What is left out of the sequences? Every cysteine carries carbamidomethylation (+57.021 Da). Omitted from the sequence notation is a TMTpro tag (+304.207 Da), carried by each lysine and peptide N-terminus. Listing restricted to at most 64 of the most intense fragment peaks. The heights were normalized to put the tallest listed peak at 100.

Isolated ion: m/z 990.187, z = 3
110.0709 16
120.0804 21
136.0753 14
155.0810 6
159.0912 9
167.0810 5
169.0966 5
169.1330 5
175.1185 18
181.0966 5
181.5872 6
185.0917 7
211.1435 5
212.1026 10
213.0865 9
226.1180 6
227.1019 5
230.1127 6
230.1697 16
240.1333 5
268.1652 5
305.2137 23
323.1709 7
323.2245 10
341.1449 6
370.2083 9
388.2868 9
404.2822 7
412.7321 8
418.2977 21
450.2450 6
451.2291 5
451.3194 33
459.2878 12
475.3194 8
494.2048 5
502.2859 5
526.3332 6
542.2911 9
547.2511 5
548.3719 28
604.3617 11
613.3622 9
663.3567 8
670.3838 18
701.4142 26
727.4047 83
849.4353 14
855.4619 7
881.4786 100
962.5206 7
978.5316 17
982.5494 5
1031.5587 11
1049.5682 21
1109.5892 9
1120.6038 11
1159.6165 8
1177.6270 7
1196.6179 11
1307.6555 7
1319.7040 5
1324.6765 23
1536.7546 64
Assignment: PGPGGGPGPAAGAALPDQSFLWNVFQR
Match probability: 99%
Modified residues: only the fixed ones
Chemical formula: C130[13C]7H203N35[15N]2O37
Explained intensity: 67%
Cleavages seen: 19 of 26
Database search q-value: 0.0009
From protein: Programmed cell death protein 6 (Pdcd6, P12815)
Order taken from the database: P1-G2, P3-G4, P7-G8, P16-D17, N23-V24, F25-Q26
Fragment assignments: [(175.1185, "y(1)"), (450.2450, "y(3)"), (663.3567, "y(5)"), (849.4353, "y(6)"), (962.5206, "y(7)"), (1109.5892, "y(8)"), (1196.6179, "y(9)"), (1324.6765, "y(10)"), (1536.7546, "y(12)"), (459.2878, "b(2)"), (613.3622, "b(4)"), (670.3838, "b(5)"), (727.4047, "b(6)"), (881.4786, "b(8)"), (978.5316, "b(9)"), (1049.5682, "b(10)"), (1120.6038, "b(11)"), (1177.6270, "b(12)"), (1319.7040, "b(14)"), (1307.6555, "y(10)-17"), (1031.5587, "b(10)-18"), (1159.6165, "b(12)-18"), (155.0810, "GP internal"), (169.0966, "PA internal"), (185.0917, "PD-28 internal"), (211.1435, "LP internal"), (212.1026, "GPG internal"), (213.0865, "PD internal"), (226.1180, "GPA internal"), (240.1333, "PAA internal"), (323.1709, "PGPA internal"), (341.1449, "PDQ internal"), (451.2291, "PGPAAG internal"), (120.0804, "imm. F"), (159.0912, "imm. W"), (305.2137, "intact tag")]

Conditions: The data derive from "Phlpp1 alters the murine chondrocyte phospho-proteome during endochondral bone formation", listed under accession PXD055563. Species of origin: Mus musculus. The protease here was trypsin. Which instrument? Orbitrap Fusion Lumos.